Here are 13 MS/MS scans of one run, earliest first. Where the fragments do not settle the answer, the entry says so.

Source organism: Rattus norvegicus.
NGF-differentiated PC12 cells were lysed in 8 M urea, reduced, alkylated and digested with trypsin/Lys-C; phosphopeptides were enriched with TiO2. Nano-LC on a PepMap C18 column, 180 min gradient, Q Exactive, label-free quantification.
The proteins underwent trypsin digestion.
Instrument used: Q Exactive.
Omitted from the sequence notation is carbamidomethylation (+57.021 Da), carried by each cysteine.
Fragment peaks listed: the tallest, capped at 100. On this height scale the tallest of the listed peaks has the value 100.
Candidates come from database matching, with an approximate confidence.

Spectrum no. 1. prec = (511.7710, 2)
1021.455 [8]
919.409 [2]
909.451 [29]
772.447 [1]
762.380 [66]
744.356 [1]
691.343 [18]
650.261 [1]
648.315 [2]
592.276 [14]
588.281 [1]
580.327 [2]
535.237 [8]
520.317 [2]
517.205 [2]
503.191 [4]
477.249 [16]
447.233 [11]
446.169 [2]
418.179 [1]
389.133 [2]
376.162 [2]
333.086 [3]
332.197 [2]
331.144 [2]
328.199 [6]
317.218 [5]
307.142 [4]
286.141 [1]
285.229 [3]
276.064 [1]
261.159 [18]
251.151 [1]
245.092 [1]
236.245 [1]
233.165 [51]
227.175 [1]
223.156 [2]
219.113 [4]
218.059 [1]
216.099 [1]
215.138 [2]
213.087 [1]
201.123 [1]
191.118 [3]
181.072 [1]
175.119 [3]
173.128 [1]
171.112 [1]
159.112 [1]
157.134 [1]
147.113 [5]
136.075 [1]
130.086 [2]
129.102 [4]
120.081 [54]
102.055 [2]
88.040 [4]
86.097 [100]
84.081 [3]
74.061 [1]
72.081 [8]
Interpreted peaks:
- 147.113: y1 +K
- 317.218: y3 +GL
- 477.249: y4 +C
- 592.276: y5 +D
- 691.343: y6 +V
- 762.380: y7 +A
- 909.451: y8 +F
- 261.159: b2 +IF
- 332.197: b3 +A
- 129.102: y1-H2O
- 130.086: y1-NH3
- 233.165: a2
- 171.112: int AV
- 191.118: int FA-CO
- 218.059: int CG
- 219.113: int FA
- 276.064: int DC
- 286.141: int AVD
- 331.144: int CGL
- 333.086: int DCG
- 446.169: int AVDC
- 72.081: immonium V
- 84.081: immonium K-NH3
- 86.097: immonium L/I
- 88.040: immonium D
- 120.081: immonium F
ID: IFAVDCGLK (confidence 99%)
PTMs: only the fixed ones | Mass error: +0.8 ppm | Protein's organism: Rattus norvegicus | Precursor neutral mass: 1021.527 Da

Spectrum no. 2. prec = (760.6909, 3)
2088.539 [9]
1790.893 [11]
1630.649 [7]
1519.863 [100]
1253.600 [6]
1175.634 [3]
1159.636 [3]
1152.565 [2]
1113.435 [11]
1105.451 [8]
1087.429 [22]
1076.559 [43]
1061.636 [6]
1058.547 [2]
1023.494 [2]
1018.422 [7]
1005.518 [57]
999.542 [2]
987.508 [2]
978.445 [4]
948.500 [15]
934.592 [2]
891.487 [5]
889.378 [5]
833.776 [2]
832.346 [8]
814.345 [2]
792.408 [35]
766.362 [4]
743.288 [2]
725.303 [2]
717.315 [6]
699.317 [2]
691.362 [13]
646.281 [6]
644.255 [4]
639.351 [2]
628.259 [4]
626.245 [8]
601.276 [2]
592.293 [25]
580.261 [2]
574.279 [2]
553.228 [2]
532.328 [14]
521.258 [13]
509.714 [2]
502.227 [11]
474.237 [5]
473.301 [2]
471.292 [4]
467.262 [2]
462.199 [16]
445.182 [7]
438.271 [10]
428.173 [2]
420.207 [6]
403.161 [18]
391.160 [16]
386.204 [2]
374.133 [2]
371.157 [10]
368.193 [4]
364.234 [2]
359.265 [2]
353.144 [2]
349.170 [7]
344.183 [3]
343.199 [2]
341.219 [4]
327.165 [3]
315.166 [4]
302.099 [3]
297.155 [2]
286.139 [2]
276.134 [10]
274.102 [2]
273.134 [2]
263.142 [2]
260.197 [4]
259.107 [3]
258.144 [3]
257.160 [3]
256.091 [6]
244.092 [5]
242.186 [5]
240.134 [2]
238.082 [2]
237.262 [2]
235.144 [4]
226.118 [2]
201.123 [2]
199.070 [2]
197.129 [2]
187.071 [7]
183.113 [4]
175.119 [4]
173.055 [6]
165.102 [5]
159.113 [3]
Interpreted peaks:
- 349.170: y3 +SDK
- 420.207: y4 +A
- 521.258: y5 +T
- 592.293: y6 +A
- 691.362: y7 +V
- 792.408: y8 +T
- 891.487: y9 +V
- 948.500: y10 +G
- 1005.518: y11 +G
- 1076.559: y12 +A
- 1175.634: y13 +V
- 276.134: b2 +FQ
- 391.160: b3 +D
- 462.199: b4 +A
- 646.281: b6 +PS
- 717.315: b7 +A
- 832.346: b8 +D
- 889.378: b9 +G
- 1018.422: b10 +E
- 1105.451: b11 +S
- 574.279: y6-H2O
- 987.508: y11-H2O
- 1058.547: y12-H2O
- 259.107: b2-NH3
- 374.133: b3-NH3
- 699.317: b7-H2O
- 814.345: b8-H2O
- 1087.429: b11-H2O
- 173.055: int DG
- 183.113: int VT-H2O
- 187.071: int DA
- 201.123: int VT
- 240.134: int SVA-H2O
- 244.092: int QD
- 256.091: int SAD-H2O
- 258.144: int SVA
- 274.102: int SAD
- 302.099: int DGE
- 315.166: int SVAG
- 327.165: int APSA
- 343.199: int VATA
- 371.157: int DAPS
ID: FQDAPSADGESVAGGVTVATASDK (confidence 99%)
PTMs: none | Mass error: -2.0 ppm | Protein's organism: Rattus norvegicus | Precursor neutral mass: 2279.051 Da

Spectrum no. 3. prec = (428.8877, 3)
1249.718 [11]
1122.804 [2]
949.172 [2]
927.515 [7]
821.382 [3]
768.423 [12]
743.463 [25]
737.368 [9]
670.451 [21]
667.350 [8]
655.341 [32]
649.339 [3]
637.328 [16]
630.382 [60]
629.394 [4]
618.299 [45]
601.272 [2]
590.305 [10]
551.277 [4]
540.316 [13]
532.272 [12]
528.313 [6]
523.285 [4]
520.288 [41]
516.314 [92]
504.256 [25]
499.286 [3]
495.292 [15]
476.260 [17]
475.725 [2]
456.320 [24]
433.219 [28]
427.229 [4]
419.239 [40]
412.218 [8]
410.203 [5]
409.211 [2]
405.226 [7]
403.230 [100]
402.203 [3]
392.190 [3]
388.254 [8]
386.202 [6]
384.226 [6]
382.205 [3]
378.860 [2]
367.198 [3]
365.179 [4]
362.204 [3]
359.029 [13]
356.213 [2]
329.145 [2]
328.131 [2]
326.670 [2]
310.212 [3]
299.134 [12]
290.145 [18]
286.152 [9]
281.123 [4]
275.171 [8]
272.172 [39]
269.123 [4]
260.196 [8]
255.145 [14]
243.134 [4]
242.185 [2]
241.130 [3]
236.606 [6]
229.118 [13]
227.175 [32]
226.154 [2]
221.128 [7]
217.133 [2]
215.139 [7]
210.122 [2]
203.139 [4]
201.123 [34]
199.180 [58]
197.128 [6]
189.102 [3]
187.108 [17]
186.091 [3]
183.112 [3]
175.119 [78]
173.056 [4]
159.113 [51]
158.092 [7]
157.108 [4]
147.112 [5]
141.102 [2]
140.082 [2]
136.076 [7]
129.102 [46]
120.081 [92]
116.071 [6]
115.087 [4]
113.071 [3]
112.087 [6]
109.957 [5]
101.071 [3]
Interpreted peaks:
- 175.119: y1 +R
- 272.172: y2 +P
- 419.239: y3 +F
- 210.122: y3++
- 520.288: y4 +T
- 667.350: y5 +F
- 286.152: b2 +RE
- 433.219: b3 +F
- 504.256: b4 +A
- 618.299: b5 +N
- 157.108: y1-H2O
- 158.092: y1-NH3
- 255.145: y2-NH3
- 649.339: y5-H2O
- 269.123: b2-NH3
- 601.272: b5-NH3
- 405.226: a3
- 476.260: a4
- 590.305: a5
- 112.087: immonium R-NH3
- 120.081: immonium F
ID: REFANFTFPR (confidence 99%)
PTMs: none | Mass error: +0.1 ppm | Protein's organism: Rattus norvegicus | Precursor neutral mass: 1283.641 Da
Probable co-eluting peptide: DIKPSNILLDR (3+, m/z 428.58): b2 229.118, y2 290.145, y3 403.230, y4 516.314, y5 629.394, b6 655.341, b7 768.423

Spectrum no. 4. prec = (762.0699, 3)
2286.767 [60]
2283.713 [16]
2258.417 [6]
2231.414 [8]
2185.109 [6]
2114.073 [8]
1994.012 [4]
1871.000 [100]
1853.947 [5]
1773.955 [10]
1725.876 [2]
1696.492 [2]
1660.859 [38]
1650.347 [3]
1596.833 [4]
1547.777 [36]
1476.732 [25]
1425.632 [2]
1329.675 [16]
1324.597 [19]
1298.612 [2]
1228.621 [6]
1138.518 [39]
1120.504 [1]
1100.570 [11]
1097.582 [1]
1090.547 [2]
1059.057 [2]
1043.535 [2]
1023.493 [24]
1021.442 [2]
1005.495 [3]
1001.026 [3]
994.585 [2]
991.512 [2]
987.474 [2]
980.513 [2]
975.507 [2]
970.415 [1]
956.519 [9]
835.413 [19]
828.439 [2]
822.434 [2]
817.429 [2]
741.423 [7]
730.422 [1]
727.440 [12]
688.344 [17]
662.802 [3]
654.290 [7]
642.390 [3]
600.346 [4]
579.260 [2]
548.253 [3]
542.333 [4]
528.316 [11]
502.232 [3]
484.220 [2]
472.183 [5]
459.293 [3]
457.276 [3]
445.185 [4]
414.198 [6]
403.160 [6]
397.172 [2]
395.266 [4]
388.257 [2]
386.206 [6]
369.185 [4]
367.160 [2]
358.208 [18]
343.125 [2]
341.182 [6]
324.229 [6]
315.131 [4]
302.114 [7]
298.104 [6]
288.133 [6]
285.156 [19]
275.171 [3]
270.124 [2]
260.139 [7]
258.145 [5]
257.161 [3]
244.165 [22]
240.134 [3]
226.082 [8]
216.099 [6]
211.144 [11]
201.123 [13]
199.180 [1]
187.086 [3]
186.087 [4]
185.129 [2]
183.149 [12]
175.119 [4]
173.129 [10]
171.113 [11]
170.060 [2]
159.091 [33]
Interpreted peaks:
- 275.171: y2 +QK
- 388.257: y3 +L
- 459.293: y4 +A
- 730.422: y6 +RD
- 956.519: y8 +PE
- 1043.535: y9 +S
- 1100.570: y10 +G
- 1228.621: y11 +Q
- 1329.675: y12 +T
- 1476.732: y13 +F
- 1547.777: y14 +A
- 1660.859: y15 +L
- 1773.955: y16 +I
- 1871.000: y17 +P
- 2114.073: y19 +NE
- 2185.109: y20 +A
- 171.113: b2 +VA
- 285.156: b3 +N
- 414.198: b4 +E
- 258.145: y2-NH3
- 822.434: y15-NH3++
- 1853.947: y17-NH3
- 991.512: y18-H2O++
- 397.172: b4-NH3
- 257.161: a3
- 386.206: a4
- 315.131: int ANE
- 324.229: int PIL
- 395.266: int PILA
- 542.333: int PILAF
ID: VANEPILAFTQGSPERDALQK (confidence 99%)
PTMs: none | Mass error: +0.9 ppm | Precursor neutral mass: 2283.188 Da
Probable co-eluting peptide: VTWDSTFCAVNPK (2+, m/z 762.86): b2 201.123, y2 244.165, y3 358.208, y4 457.276, b4 502.232, y5 528.316, y6 688.344, y7 835.413, y9 1023.493, y10 1138.518, y11 1324.597

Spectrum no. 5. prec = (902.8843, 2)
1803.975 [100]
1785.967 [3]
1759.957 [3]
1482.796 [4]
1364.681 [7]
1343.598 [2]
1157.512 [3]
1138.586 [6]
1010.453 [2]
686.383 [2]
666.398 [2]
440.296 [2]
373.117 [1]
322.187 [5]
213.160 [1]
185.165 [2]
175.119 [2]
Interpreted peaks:
- 175.119: y1 +R
- 1010.453: y8
- 1157.512: y9 +F
- 1343.598: y10 +W
- 373.117: b3-H2O
ID: ETCAWFTENYEQAR (confidence 90%)
PTMs: only the fixed ones | Mass error: +1.0 ppm | Protein's organism: Rattus norvegicus | Precursor neutral mass: 1803.754 Da
Probable co-eluting peptide: LVARPEPATGFTLEFR (2+, m/z 902.49): b2 213.160, y2 322.187, b4 440.296, b6 666.398, y10 1138.586, y12 1364.681, b14 1482.796

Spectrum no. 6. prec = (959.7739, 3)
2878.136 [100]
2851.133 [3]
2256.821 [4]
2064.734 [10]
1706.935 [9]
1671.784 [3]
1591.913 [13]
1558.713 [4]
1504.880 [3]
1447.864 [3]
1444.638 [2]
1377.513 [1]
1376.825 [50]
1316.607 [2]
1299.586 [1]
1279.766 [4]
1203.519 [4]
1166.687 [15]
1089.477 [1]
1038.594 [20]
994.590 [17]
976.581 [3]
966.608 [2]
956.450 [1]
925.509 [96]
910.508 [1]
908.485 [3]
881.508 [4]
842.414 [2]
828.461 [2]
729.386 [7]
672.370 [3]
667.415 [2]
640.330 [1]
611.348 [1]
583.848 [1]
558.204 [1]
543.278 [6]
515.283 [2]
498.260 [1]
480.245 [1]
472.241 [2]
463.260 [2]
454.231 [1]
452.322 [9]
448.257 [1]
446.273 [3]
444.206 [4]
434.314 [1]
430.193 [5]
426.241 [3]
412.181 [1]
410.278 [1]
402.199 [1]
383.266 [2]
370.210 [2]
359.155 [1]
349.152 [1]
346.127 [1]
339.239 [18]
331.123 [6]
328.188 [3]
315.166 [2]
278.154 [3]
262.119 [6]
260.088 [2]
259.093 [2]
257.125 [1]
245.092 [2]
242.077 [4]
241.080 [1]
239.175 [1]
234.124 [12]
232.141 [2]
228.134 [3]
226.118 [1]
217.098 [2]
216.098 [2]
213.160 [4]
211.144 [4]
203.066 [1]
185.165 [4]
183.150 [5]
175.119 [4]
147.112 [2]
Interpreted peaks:
- 147.112: y1 +K
- 278.154: y2 +M
- 448.257: y4 +AV
- 842.414: y7 +HQE
- 1089.477: y9 +SC
- 1203.519: y10 +N
- 1316.607: y11 +L
- 1558.713: y13 +NQ
- 1671.784: y14 +L
- 262.119: b2 +NF
- 349.152: b3 +S
- 1299.586: y11-NH3
- 245.092: b2-NH3
- 234.124: a2
ID: NFSEEETLQQLNQLNSCHQEAVMK (confidence 90%)
PTMs: only the fixed ones | Mass error: -2.4 ppm | Protein's organism: Rattus norvegicus | Precursor neutral mass: 2876.300 Da
Probable co-eluting peptide: VLDSGAPIKIPVGPETLGR (2+, m/z 960.05): y1 175.119, b2 213.160, y2 232.141, b3 328.188, y4 446.273, b5 472.241, b6 543.278, b7 640.330, y7 729.386, b9 881.508, y9 925.509, b10 994.590, y10 1038.594, y11 1166.687, y12 1279.766, y13 1376.825, y14 1447.864, y15 1504.880, y16 1591.913, y17 1706.935

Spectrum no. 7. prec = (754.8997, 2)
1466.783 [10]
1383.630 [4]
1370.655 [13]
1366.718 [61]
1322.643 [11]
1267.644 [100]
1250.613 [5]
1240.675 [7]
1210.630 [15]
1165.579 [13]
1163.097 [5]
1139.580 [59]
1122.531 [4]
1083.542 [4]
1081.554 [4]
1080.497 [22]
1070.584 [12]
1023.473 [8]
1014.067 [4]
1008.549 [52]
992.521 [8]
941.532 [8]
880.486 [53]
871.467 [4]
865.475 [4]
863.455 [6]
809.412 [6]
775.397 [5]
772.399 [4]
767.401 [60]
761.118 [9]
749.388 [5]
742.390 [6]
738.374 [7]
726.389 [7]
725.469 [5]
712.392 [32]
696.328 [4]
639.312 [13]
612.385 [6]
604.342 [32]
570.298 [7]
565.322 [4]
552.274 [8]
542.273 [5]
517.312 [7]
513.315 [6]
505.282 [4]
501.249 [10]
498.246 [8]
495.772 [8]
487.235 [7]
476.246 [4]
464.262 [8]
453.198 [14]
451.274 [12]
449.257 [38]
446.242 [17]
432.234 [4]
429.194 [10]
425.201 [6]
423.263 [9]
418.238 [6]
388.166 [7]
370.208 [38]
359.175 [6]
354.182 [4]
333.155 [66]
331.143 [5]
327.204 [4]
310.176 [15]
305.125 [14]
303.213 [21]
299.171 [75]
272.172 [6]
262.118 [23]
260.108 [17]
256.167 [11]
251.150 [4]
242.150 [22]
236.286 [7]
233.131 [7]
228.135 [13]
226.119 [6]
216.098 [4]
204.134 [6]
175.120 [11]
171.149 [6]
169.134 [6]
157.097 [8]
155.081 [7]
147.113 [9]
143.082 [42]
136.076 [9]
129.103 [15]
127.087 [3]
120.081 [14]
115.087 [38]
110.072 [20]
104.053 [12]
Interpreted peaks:
- 147.113: y1 +K
- 1008.549: y8
- 1139.580: y9 +M
- 570.298: y9++
- 1267.644: y10 +Q
- 242.150: b2 +QL
- 370.208: b3 +Q
- 501.249: b4 +M
- 129.103: y1-H2O
- 505.282: y4-H2O
- 495.772: y8-H2O++
- 1250.613: y10-NH3
- 104.053: immonium M
- 120.081: immonium F
ID: QLQMKTQQQFTK (confidence 65%)
Precursor neutral mass: 1507.785 Da

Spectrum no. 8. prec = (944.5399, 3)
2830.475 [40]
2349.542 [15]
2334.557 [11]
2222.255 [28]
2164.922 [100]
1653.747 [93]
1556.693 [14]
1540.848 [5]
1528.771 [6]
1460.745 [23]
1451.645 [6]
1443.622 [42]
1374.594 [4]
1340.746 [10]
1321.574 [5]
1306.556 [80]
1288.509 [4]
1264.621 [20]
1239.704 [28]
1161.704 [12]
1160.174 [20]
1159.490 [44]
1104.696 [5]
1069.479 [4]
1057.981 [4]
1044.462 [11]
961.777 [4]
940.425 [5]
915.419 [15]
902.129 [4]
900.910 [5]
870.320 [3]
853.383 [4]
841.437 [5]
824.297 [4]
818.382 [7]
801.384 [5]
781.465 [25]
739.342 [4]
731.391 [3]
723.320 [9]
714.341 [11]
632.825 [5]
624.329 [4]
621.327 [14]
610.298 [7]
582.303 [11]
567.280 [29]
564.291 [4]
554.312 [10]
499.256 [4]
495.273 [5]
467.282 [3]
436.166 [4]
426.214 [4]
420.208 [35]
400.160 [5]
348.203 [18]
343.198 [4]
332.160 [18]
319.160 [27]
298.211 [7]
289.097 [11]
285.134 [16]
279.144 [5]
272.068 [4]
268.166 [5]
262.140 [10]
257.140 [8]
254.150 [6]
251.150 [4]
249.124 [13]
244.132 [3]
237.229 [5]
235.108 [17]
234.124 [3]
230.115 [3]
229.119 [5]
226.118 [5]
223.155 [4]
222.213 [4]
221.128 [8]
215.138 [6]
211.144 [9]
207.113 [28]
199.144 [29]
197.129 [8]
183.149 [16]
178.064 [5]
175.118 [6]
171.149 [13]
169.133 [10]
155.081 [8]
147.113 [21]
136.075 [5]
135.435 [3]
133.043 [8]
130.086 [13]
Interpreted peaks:
- 147.113: y1 +K
- 781.465: y7
- 1104.696: y10 +PLL
- 1161.704: y11 +G
- 2222.255: y23
- 1160.174: y24++ +P
- 215.138: b2 +LT
- 343.198: b4 +AG
- 130.086: y1-NH3
- 197.129: b2-H2O
- 268.166: b3-H2O
ID: LTAGLGPPPTPAAVGLDAAGPLLPGRPQVK (confidence 90%)
PTMs: none | Mass error: -3.2 ppm | Protein's organism: Rattus norvegicus | Precursor neutral mass: 2830.598 Da

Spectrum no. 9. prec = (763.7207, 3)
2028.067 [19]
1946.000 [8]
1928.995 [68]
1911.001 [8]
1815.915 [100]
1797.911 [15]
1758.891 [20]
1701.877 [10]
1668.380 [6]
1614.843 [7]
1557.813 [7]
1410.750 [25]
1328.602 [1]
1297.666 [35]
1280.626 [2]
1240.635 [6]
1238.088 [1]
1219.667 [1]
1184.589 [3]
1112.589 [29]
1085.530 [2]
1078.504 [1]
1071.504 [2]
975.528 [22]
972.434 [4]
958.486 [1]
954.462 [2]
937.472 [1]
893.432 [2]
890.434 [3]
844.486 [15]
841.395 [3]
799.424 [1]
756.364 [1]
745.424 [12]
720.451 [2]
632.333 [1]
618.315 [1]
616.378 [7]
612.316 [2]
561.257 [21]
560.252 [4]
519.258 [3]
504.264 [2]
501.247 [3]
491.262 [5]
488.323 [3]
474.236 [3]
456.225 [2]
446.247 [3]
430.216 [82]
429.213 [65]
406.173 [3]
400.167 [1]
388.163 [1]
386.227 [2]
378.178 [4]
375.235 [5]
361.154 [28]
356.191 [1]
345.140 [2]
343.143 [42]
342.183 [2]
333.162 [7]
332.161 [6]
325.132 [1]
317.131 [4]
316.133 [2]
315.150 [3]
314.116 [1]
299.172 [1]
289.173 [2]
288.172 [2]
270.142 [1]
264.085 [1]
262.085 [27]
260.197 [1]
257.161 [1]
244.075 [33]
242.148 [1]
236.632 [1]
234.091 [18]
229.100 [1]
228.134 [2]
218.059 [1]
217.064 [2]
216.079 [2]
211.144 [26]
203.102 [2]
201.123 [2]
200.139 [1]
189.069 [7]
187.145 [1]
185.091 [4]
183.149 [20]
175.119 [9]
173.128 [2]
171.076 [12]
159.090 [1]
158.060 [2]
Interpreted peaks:
- 175.119: y1 +R
- 375.235: y3 +LS
- 488.323: y4 +L
- 616.378: y5 +Q
- 745.424: y6 +E
- 844.486: y7 +V
- 975.528: y8 +M
- 1112.589: y9 +H
- 1240.635: y10 +Q
- 1297.666: y11 +G
- 1410.750: y12 +L
- 1557.813: y13 +F
- 1614.843: y14 +G
- 1701.877: y15 +S
- 1758.891: y16 +G
- 1815.915: y17 +G
- 1928.995: y18 +I
- 2028.067: y19 +V
- 262.085: b2 +CT
- 361.154: b3 +V
- 474.236: b4 +I
- 612.316: y10-NH3++
- 1280.626: y11-NH3
- 1797.911: y17-H2O
- 1911.001: y18-H2O
- 244.075: b2-H2O
- 343.143: b3-H2O
- 456.225: b4-H2O
- 234.091: a2
- 333.162: a3
- 173.128: int TV-CO
- 201.123: int TV
- 228.134: int IGG
- 242.148: int QL
- 299.172: int LGQ
ID: CTVIGGSGFLGQHMVEQLLSR (confidence 99%)
PTMs: only the fixed ones | Mass error: -0.1 ppm | Protein's organism: Rattus norvegicus | Precursor neutral mass: 2288.140 Da

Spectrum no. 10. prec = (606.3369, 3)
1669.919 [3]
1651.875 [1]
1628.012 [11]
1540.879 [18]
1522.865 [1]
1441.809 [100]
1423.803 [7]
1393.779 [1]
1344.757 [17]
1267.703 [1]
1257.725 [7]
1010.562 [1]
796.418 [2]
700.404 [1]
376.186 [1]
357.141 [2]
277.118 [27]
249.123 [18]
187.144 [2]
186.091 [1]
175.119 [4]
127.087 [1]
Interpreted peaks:
- 175.119: y1 +R
- 1257.725: y12
- 1344.757: y13 +S
- 1441.809: y14 +P
- 1540.879: y15 +V
- 1669.919: y16 +E
- 277.118: b2 +FE
- 376.186: b3 +V
- 700.404: y6-NH3
- 1423.803: y14-H2O
- 1522.865: y15-H2O
- 249.123: a2
- 357.141: int PSGD
ID: FEVPSGDLAALLSSVRR (confidence 90%)
PTMs: none | Mass error: +2.5 ppm | Protein's organism: Rattus norvegicus | Precursor neutral mass: 1815.989 Da

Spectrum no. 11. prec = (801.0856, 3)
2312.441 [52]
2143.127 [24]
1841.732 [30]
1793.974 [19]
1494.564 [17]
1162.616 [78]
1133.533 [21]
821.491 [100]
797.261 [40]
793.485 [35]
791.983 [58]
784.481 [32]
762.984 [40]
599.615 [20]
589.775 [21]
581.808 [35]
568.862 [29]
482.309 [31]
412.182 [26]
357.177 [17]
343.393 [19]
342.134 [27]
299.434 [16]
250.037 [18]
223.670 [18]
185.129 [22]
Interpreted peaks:
- 482.309: y4
- 821.491: y7 +PLE
- 1162.616: y10 +PED
- 581.808: y10++
- 412.182: int PAQD
ID: GAPAQDPVFTALAPEDPLEPLPR (confidence 60%)
Precursor neutral mass: 2400.235 Da

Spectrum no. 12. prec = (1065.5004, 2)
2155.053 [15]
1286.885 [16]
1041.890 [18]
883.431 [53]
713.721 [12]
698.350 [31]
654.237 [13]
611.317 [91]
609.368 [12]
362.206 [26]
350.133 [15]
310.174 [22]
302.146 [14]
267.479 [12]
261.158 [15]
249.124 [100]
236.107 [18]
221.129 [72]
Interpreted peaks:
- 310.174: y2 +YK
- 611.317: y5 +PGF
- 698.350: y6 +S
- 883.431: y8 +GQ
- 249.124: b2 +TF
- 362.206: b3 +I
- 221.129: a2
- 261.158: int FI
- 350.133: int FSD
ID: TFIFSDLEYMGQSPGFYK (confidence 90%)
PTMs: none | Mass error: +2.2 ppm | Protein's organism: Rattus norvegicus | Precursor neutral mass: 2128.986 Da

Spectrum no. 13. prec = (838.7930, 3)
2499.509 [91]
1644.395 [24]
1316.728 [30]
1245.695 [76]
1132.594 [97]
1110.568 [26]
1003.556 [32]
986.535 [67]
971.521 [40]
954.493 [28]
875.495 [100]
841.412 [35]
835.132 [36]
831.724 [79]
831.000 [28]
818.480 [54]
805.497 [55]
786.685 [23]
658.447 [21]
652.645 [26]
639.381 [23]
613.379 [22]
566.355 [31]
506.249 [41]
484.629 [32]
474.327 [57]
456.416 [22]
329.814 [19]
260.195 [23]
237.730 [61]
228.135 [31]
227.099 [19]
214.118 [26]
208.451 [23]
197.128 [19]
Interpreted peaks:
- 260.195: y2 +LK
- 474.327: y4 +TL
- 658.447: y6 +AL
- 818.480: y7 +C
- 875.495: y8 +G
- 1003.556: y9 +Q
- 1132.594: y10 +E
- 1245.695: y11 +L
- 1316.728: y12 +A
- 214.118: b2 +VN
- 971.521: b10
- 986.535: y9-NH3
- 841.412: b9-NH3
- 954.493: b10-NH3
- 228.135: int NI
ID: VNTSSALANINLALEQGCALTLLK (confidence 90%)
PTMs: only the fixed ones | Mass error: +1.9 ppm | Protein's organism: Rattus norvegicus | Precursor neutral mass: 2513.357 Da